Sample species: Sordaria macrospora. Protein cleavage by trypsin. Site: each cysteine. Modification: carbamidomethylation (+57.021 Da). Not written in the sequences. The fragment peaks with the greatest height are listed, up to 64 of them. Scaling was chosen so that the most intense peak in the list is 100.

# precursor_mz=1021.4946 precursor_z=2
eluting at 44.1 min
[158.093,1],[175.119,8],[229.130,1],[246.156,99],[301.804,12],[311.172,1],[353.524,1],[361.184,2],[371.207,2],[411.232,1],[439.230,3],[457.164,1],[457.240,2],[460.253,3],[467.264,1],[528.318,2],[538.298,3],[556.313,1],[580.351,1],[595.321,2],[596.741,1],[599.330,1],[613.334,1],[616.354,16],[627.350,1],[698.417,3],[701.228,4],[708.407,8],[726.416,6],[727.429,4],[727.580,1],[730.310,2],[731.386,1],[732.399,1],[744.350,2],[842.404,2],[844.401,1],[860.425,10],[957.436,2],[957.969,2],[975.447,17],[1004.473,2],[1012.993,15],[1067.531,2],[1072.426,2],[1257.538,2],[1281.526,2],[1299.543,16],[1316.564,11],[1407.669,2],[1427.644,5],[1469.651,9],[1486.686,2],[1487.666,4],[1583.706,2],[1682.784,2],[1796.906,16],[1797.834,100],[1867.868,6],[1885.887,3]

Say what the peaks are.
y2	246.156
y8	975.447
y11-17	1299.543
y5	616.354
prec-17^2	1012.993
y11	1316.564
y7	860.425
y13-17	1469.651
b9-18	708.407
y1	175.119
b19	1867.868
b9	726.416
int PEDDED	701.228
y4	460.253
a9	698.417
b7-18	538.298
b6-18	439.230
y8-18	957.436
b8-18	595.321
b12	1067.531
b6	457.240
int DRV	371.207
y13	1486.686
y7-18	842.404
a7	528.318
y3	361.184
b8	613.334
y2-17	229.130
y6	731.386
b7	556.313
y5-17	599.330
y1-17	158.093

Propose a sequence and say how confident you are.
GAAGSLVGLPEDDEDRVDAR (0.99)

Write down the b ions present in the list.
b6, b7, b8, b9, b12 and b19.